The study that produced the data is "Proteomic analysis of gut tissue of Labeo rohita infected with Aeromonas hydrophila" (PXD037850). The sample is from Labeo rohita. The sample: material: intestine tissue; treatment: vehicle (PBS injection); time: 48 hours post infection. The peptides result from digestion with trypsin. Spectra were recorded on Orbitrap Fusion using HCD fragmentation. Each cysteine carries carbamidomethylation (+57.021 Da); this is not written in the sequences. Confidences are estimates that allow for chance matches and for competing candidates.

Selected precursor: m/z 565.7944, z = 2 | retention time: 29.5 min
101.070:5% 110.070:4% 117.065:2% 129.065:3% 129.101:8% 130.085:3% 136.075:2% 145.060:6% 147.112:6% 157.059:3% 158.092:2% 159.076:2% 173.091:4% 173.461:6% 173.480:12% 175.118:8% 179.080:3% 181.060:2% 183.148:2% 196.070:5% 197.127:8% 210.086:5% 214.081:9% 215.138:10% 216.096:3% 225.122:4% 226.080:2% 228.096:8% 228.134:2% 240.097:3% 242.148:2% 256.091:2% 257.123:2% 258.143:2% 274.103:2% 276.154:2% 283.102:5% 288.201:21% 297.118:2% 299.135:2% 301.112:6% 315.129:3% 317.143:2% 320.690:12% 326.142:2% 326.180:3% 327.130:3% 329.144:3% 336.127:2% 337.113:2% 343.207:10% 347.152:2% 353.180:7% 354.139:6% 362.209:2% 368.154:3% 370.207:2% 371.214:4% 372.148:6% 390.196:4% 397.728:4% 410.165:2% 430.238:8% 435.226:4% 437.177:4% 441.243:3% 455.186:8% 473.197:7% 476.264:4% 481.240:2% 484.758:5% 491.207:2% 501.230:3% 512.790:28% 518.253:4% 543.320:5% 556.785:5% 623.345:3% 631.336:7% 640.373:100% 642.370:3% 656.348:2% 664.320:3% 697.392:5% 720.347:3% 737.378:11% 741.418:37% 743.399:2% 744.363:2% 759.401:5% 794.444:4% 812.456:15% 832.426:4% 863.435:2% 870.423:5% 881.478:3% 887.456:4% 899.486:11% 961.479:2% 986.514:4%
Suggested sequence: GSSSATPLSPAR (0.99)
PTMs: none | Theoretical neutral mass: 1129.5728 Da | Error: +1.3 ppm | Explained intensity: 49%
Annotation:
ion	m/z
a2	117.065
b2	145.060
y1-NH3	158.092
int SA	159.076
int AT	173.091
y1	175.118
b3-H2O	214.081
b4-H2O	301.112
y6++	320.690
y3-NH3	326.180
y3	343.207
int SSAT	347.152
y7-H2O++	362.209
y7++	371.214
b5-H2O	372.148
y8-H2O++	397.728
y4	430.238
y9-H2O++	441.243
b6-H2O	473.197
y10-H2O++	484.758
b6	491.207
y5	543.320
p-H2O++	556.785
y6-NH3	623.345
y6	640.373
y7	741.418
y8-H2O	794.444
y8	812.456
y9-H2O	881.478
y9	899.486
y10	986.514